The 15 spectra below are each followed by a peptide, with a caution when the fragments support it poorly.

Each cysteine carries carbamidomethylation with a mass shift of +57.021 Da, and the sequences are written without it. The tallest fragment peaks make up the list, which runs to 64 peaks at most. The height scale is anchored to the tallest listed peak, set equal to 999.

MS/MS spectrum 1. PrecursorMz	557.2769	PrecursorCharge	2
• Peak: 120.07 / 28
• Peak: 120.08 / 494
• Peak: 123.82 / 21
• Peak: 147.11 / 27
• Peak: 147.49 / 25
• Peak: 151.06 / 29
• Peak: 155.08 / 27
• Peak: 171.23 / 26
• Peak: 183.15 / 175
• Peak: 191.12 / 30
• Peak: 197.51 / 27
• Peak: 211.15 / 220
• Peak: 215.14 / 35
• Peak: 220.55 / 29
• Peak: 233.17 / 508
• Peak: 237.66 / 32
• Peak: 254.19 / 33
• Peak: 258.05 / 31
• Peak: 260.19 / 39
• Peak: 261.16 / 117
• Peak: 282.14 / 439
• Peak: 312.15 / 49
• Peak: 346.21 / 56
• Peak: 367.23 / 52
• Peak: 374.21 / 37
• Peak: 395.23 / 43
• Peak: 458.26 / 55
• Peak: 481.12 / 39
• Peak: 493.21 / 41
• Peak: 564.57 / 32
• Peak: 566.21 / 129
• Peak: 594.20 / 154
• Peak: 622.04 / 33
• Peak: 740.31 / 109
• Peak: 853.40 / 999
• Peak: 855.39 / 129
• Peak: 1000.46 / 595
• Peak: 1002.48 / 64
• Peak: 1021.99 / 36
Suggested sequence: no peptide assigned
Neutral mass: 1112.539 Da

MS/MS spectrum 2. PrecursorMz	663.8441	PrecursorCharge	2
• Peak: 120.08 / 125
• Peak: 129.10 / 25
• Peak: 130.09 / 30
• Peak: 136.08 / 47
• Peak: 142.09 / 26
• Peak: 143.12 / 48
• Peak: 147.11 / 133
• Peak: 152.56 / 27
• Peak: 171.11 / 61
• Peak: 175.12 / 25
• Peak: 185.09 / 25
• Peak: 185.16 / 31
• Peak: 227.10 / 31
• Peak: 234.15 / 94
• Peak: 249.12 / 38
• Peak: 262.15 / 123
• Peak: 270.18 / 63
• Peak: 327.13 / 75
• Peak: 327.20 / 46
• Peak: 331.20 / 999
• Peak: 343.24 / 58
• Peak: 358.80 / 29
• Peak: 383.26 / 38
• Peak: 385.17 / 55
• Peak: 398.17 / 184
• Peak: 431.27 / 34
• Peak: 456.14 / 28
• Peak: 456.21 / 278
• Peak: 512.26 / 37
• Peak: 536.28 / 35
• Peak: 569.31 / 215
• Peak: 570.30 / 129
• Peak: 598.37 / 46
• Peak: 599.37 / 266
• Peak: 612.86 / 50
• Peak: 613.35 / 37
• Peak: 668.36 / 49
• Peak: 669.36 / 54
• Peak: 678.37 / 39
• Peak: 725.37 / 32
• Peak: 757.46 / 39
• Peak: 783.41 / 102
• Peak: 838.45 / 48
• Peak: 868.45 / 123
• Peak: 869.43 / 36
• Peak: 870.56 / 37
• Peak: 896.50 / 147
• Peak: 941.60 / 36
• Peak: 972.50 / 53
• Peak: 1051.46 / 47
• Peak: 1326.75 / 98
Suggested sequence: unidentified
Neutral mass: 1325.674 Da

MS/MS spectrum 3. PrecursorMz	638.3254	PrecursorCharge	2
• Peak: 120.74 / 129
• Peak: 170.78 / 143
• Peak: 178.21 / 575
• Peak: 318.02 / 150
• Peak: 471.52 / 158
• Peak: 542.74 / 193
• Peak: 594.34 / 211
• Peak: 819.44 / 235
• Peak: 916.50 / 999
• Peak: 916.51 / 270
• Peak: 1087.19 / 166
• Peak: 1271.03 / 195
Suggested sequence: SAGGSPPQPPPQR
Assignment confidence: 90%
Calculated mass: 1274.6367 Da
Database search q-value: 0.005
Neutral mass: 1274.636 Da
Annotation:
y8: 916.50
y7: 819.44
y5: 594.34

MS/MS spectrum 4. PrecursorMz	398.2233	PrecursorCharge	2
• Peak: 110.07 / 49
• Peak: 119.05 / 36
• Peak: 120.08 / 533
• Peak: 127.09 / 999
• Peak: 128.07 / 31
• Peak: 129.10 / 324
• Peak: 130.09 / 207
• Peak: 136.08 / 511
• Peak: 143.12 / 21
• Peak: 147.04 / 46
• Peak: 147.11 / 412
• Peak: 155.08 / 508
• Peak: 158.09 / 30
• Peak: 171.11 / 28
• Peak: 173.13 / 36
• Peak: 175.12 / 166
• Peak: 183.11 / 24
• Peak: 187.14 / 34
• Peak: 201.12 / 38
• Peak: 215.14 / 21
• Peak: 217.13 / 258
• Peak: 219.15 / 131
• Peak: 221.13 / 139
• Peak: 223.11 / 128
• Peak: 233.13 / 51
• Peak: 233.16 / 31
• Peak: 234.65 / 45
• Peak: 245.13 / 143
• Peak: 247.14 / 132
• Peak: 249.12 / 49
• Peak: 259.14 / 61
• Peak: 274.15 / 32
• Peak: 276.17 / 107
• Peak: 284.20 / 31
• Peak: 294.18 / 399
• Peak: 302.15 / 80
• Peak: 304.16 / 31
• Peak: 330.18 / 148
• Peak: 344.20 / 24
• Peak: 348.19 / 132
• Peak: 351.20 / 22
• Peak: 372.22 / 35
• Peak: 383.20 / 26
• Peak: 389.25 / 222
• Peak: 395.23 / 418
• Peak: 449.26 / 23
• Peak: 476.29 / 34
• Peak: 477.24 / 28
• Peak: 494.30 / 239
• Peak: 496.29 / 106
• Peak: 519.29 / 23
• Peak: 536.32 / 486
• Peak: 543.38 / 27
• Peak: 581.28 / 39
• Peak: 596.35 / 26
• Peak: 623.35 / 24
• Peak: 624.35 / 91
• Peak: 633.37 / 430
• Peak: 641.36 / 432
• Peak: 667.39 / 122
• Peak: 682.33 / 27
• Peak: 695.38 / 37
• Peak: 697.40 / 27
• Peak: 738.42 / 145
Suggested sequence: GPFVTFK
Assignment confidence: 95%
Calculated mass: 794.4327 Da
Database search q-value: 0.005
Neutral mass: 794.432 Da
Annotation:
a2: 127.09
immonium F: 120.08
b2: 155.08
y5: 641.36
y3: 395.23
y1: 147.11
y2: 294.18
y1-H2O: 129.10
int. PF-CO: 217.13
y4: 494.30
y1-NH3: 130.09
int. FVT-H2O: 330.18
y6: 738.42
int. PF: 245.13
int. TF-CO: 221.13
int. FVT: 348.19
int. FV: 247.14
int. FV-CO: 219.15
y2-H2O: 276.17
b3: 302.15
int. TF: 249.12
int. VT: 201.12
int. VT-CO: 173.13
y4-H2O: 476.29
a3: 274.15
y5-H2O: 623.35
int. PFV: 344.20
int. VT-H2O: 183.11

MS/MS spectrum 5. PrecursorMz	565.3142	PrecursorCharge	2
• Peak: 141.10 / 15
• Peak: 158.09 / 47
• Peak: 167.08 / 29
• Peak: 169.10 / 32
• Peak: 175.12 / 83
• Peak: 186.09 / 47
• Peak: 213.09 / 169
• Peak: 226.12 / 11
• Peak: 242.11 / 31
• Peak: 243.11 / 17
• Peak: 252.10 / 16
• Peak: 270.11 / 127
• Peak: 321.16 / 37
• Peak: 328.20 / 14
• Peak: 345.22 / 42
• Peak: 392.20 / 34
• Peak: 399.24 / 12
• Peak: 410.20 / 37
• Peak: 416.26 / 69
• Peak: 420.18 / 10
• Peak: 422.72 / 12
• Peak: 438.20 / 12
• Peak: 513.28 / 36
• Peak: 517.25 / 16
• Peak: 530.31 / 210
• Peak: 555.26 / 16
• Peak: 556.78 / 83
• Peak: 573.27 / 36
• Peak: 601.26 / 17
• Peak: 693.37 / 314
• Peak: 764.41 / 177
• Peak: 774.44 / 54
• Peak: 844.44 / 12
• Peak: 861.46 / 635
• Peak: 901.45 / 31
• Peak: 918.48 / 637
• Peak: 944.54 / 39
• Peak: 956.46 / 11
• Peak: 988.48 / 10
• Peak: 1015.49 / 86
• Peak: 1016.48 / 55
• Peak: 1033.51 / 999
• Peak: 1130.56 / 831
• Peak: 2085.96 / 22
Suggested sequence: none found
Neutral mass: 1128.614 Da

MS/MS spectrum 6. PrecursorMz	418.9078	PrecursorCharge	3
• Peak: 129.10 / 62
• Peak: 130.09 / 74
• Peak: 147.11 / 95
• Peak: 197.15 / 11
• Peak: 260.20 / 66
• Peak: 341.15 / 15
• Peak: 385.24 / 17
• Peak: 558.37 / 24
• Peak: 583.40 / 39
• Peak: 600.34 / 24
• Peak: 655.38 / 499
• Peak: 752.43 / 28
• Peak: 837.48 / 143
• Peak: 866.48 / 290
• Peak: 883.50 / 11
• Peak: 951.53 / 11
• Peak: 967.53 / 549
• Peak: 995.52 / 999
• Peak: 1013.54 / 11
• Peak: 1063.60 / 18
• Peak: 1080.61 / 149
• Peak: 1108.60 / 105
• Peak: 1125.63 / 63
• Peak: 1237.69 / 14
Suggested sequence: KILFYDTNLK
Assignment confidence: 35%
Neutral mass: 1253.702 Da
Annotation:
b8: 995.52
a8: 967.53
a9: 1080.61
b9: 1108.60
y1: 147.11
y1-NH3: 130.09
y2: 260.20
y1-H2O: 129.10
y8: 1013.54

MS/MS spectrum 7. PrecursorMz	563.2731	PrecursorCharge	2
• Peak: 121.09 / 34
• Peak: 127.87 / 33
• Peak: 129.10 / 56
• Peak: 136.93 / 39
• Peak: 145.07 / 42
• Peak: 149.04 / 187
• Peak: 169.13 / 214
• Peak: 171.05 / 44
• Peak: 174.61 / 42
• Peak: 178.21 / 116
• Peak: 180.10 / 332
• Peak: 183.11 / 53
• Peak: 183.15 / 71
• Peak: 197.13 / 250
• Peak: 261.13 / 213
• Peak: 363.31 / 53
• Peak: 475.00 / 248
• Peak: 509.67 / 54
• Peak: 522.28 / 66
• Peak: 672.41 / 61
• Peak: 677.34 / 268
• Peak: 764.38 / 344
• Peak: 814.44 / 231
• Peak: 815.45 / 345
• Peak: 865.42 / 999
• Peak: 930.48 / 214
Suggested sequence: unassigned
Neutral mass: 1124.532 Da

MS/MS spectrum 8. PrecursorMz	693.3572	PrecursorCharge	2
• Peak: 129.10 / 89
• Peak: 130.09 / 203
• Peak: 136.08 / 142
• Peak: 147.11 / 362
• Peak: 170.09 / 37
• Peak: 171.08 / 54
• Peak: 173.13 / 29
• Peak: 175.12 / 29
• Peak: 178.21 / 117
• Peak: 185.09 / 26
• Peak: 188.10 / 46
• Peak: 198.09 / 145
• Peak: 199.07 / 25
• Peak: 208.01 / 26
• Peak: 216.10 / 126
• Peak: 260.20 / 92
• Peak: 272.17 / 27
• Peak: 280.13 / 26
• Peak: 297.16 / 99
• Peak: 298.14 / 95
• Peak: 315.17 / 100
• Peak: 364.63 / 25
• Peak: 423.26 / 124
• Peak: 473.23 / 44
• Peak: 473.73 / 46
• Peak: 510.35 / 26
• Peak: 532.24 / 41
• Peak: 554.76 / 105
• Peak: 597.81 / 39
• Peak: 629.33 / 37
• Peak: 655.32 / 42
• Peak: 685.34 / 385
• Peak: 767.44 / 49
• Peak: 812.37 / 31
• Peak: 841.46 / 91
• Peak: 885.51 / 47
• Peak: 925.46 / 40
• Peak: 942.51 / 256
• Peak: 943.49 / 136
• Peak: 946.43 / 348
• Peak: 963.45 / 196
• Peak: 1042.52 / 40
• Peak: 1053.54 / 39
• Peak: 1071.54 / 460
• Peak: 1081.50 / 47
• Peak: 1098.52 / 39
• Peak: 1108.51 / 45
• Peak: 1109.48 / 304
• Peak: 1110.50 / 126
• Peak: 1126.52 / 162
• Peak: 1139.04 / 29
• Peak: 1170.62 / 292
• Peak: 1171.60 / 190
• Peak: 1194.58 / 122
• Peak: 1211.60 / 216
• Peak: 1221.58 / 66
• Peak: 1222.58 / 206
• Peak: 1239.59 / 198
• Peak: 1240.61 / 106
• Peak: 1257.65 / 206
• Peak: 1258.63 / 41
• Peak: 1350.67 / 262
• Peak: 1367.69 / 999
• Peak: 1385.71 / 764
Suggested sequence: QSVETFRDYIK
Assignment confidence: 99%
Calculated mass: 1384.6987 Da
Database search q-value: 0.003
Neutral mass: 1384.700 Da
Annotation:
parent: 1385.71
y8: 1071.54
y1: 147.11
b8-NH3: 946.43
b9-NH3: 1109.48
y9: 1170.62
y7: 942.51
a10: 1211.60
y10: 1257.65
b10-NH3: 1222.58
y1-NH3: 130.09
b10: 1239.59
b8: 963.45
b9: 1126.52
b2-H2O: 198.09
immonium Y: 136.08
b2: 216.10
y3: 423.26
y10-NH3: 1240.61
b9-H2O^2: 554.76
b3: 315.17
b3-H2O: 297.16
b3-NH3: 298.14
y2: 260.20
y6: 841.46
y1-H2O: 129.10
b10-H2O: 1221.58
a2: 188.10
b8-H2O^2 iso1: 473.73
b9-H2O: 1108.51
b8-H2O^2: 473.23
y8-H2O: 1053.54
a9: 1098.52
y10^2: 629.33
b2-NH3: 199.07

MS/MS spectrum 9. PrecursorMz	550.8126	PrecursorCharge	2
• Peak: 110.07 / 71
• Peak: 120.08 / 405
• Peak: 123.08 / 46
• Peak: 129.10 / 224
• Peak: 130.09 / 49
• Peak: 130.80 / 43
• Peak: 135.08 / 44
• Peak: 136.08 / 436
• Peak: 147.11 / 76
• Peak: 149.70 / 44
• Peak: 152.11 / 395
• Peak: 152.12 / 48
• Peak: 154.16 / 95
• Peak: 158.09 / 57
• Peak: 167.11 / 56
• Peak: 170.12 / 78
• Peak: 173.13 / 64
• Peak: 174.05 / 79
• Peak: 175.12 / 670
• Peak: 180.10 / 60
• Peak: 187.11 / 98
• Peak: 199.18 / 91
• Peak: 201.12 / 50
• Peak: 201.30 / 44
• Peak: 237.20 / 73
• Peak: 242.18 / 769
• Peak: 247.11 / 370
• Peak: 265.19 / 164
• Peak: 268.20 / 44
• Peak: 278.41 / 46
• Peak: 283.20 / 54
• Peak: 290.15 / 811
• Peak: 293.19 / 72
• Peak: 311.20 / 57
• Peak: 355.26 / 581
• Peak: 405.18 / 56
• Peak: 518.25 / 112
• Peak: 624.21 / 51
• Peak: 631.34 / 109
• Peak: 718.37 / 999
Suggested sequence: not identified
Neutral mass: 1099.611 Da

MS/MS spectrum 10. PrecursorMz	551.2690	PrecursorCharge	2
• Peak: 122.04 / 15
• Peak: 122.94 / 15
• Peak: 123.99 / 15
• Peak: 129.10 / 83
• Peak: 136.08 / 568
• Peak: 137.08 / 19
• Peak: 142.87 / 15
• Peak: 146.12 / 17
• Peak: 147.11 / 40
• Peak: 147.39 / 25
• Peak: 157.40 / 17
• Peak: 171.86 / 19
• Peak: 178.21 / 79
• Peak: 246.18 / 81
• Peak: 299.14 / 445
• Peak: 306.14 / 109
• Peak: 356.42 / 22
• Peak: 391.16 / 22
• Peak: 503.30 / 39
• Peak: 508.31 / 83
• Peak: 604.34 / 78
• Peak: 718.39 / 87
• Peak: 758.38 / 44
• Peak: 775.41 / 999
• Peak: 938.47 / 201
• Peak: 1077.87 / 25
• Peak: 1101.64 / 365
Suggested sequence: YYGNTTNLR
Assignment confidence: 95%
Calculated mass: 1100.5251 Da
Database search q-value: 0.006
Species: Trichoplusia ni
Neutral mass: 1100.523 Da
Annotation:
y7: 775.41
immonium Y: 136.08
a2: 299.14
y8: 938.47
y6: 718.39
y5: 604.34
y7-NH3: 758.38
y4: 503.30
immonium Y iso1: 137.08

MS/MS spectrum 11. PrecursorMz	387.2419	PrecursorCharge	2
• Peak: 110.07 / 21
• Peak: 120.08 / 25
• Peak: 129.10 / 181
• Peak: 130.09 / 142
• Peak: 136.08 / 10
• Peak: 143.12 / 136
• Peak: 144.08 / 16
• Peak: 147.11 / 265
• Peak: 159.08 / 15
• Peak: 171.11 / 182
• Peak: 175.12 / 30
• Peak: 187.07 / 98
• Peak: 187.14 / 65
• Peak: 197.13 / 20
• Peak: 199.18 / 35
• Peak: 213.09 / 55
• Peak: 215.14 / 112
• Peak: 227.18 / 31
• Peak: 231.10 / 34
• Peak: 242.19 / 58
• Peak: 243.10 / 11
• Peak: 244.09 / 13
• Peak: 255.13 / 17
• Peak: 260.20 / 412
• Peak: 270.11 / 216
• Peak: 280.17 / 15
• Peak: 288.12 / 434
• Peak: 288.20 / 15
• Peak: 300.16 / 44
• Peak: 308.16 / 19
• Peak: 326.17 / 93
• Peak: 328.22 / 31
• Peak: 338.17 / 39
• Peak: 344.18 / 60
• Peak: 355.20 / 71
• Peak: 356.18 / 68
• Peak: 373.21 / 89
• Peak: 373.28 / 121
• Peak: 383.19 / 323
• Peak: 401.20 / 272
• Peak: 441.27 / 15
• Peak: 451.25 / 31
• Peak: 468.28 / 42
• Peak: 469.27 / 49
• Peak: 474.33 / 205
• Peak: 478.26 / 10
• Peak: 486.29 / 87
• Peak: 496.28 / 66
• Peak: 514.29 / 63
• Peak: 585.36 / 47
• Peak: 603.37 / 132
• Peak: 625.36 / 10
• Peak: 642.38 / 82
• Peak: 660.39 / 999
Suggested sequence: LGETLLK
Assignment confidence: 95%
Calculated mass: 772.4695 Da
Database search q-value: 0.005
Neutral mass: 772.469 Da
Annotation:
y6: 660.39
int. GET: 288.12
y2: 260.20
b4-H2O: 383.19
b4: 401.20
y1: 147.11
int. GET-H2O: 270.11
y4: 474.33
b2: 171.11
y1-H2O: 129.10
y1-NH3: 130.09
a2: 143.12
y5: 603.37
y3: 373.28
int. TL: 215.14
int. GE: 187.07
int. ETL-H2O: 326.17
a4: 373.21
a5: 486.29
y6-H2O: 642.38
b5-H2O: 496.28
int. TL-CO: 187.14
b5: 514.29
int. ETL: 344.18
y2-H2O: 242.19
int. ET-H2O: 213.09
y5-H2O: 585.36
b3: 300.16
int. LL-CO: 199.18
int. ET: 231.10
int. TLL: 328.22
int. LL: 227.18
int. TL-H2O: 197.13
int. GE-CO: 159.08

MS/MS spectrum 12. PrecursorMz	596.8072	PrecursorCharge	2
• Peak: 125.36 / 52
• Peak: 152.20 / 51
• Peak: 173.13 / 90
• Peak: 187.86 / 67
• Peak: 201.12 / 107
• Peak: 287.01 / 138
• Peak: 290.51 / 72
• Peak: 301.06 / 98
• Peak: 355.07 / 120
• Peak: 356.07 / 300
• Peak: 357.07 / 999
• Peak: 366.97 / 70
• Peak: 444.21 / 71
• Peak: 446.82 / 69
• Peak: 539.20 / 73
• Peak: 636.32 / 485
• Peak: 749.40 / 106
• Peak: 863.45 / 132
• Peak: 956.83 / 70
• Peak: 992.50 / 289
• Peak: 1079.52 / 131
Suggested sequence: LSENISSSVEK
Assignment confidence: 98%
Calculated mass: 1191.5983 Da
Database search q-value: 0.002
Species: Trichoplusia ni
Neutral mass: 1191.600 Da
Annotation:
y6: 636.32
y9: 992.50
y8: 863.45
y10: 1079.52
b2: 201.12
y7: 749.40
a2: 173.13
b4: 444.21

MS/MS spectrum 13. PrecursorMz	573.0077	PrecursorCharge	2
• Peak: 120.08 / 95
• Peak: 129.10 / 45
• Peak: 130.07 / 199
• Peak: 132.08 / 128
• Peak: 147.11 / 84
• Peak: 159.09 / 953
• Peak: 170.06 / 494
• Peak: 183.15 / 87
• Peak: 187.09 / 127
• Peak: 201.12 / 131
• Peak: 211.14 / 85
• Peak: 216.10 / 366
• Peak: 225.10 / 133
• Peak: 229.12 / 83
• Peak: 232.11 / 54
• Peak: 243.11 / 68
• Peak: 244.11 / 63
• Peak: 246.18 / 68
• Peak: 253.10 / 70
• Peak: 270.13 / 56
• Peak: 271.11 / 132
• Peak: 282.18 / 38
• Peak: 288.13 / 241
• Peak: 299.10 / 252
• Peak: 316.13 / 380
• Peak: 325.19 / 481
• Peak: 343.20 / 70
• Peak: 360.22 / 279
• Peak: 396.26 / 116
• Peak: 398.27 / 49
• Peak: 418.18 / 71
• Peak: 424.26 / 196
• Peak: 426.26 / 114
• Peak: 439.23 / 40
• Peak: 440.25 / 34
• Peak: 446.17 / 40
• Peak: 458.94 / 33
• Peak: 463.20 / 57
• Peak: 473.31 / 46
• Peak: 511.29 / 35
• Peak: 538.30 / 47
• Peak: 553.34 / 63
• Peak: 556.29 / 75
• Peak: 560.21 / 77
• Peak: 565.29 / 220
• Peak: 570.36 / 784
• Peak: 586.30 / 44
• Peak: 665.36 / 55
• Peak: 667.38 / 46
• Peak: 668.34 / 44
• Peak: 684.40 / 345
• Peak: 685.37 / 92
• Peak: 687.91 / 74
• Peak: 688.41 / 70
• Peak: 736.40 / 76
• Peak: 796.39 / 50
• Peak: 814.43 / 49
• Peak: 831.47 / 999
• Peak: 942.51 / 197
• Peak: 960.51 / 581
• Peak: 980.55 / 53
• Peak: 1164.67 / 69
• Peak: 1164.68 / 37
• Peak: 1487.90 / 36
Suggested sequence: unidentified
Neutral mass: 1144.001 Da

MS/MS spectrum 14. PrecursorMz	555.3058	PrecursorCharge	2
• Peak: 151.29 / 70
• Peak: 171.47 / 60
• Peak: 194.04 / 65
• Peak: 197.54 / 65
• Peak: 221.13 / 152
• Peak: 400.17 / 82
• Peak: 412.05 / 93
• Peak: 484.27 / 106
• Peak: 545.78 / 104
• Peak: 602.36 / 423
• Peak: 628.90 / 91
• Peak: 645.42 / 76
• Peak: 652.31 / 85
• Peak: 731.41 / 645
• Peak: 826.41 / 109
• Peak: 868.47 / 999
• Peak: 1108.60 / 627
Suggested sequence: AAVHEGTVVAR
Assignment confidence: 90%
Calculated mass: 1108.5989 Da
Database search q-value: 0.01
Species: Trichoplusia ni
Neutral mass: 1108.597 Da
Annotation:
y8: 868.47
y7: 731.41
y6: 602.36
y9^2: 484.27

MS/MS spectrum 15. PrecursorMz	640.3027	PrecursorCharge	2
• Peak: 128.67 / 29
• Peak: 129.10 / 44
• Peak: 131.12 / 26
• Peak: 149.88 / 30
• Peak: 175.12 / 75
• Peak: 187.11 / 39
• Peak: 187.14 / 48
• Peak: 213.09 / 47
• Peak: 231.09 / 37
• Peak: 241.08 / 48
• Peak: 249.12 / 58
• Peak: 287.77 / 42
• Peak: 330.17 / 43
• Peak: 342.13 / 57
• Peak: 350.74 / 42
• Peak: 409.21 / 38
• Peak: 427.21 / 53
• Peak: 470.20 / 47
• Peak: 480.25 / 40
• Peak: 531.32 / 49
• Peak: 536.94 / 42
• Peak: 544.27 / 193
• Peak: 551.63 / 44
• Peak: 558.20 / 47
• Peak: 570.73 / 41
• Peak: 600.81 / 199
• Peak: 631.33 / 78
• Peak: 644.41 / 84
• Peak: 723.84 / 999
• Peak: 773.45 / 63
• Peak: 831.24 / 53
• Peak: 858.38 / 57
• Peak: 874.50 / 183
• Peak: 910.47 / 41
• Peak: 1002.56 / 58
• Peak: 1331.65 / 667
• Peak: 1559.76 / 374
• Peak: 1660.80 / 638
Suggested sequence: unassigned
Neutral mass: 1278.591 Da

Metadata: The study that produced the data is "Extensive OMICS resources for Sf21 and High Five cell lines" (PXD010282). Organisms in this study: Spodoptera frugiperda and Trichoplusia ni. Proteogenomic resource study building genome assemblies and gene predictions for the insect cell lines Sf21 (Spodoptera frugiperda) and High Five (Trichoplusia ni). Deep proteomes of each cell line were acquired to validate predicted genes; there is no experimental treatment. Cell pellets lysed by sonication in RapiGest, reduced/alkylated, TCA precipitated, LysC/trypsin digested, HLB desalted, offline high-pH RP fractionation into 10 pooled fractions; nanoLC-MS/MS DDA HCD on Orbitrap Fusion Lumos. The peptides result from digestion with trypsin. Multiply charged fragments may be listed at their singly charged m/z, since the data were charge-deconvoluted.